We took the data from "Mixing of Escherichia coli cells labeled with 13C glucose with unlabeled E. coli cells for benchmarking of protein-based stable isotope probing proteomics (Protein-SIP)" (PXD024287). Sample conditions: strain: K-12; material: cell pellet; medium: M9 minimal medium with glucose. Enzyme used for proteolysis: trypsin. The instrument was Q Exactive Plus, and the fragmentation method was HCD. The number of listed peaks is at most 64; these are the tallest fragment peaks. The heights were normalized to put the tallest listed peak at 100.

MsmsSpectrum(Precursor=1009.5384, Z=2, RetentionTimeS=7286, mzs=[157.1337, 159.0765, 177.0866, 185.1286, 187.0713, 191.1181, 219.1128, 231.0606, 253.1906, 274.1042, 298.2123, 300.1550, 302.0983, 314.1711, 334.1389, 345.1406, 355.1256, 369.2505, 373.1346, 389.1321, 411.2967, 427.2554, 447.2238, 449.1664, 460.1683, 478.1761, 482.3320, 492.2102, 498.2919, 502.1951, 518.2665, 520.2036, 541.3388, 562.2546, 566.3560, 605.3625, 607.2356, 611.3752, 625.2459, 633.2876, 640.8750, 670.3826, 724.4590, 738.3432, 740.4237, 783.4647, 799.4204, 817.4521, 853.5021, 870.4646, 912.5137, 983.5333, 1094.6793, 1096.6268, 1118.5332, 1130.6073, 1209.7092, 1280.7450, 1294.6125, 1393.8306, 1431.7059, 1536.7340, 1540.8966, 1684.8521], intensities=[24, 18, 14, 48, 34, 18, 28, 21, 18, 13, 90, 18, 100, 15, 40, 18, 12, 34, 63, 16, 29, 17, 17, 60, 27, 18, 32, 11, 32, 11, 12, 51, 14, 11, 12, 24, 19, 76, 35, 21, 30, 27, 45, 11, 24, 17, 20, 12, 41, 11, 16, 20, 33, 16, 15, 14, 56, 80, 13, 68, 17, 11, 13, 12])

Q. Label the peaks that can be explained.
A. 177.0866: y(2); 478.1761: y(5); 625.2459: y(6); 1294.6125: y(12); 1536.7340: y(14); 185.1286: b(2); 298.2123: b(3); 411.2967: b(4); 482.3320: b(5); 611.3752: b(6); 724.4590: b(7); 853.5021: b(8); 1094.6793: b(10); 1209.7092: b(11); 605.3625: b(11)++; 1280.7450: b(12); 640.8750: b(12)++; 1393.8306: b(13); 1540.8966: b(14); 159.0765: y(2)-H2O; 274.1042: y(3)-H2O; 389.1321: y(4)-H2O; 460.1683: y(5)-H2O; 607.2356: y(6)-H2O; 157.1337: a(2); 187.0713: int(DA); 191.1181: int(FA-CO); 219.1128: int(FA); 231.0606: int(DD); 300.1550: int(LDA); 302.0983: int(ADD); 314.1711: int(LAE); 334.1389: int(FAD); 373.1346: int(ADDA); 427.2554: int(ILAE); 447.2238: int(DALF); 449.1664: int(FADD)

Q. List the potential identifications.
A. ALILAELEKLDALFADDAS (prob. 99%)

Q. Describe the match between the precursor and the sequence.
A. That is an error of +0.2 ppm, since the calculated m/z is 1009.5382.

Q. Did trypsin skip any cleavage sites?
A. 1 found, after K9.

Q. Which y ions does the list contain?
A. y2, y5, y6, y12 and y14.

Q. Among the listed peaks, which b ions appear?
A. b2, b3, b4, b5, b6, b7, b8, b10, b11, b12, b13 and b14.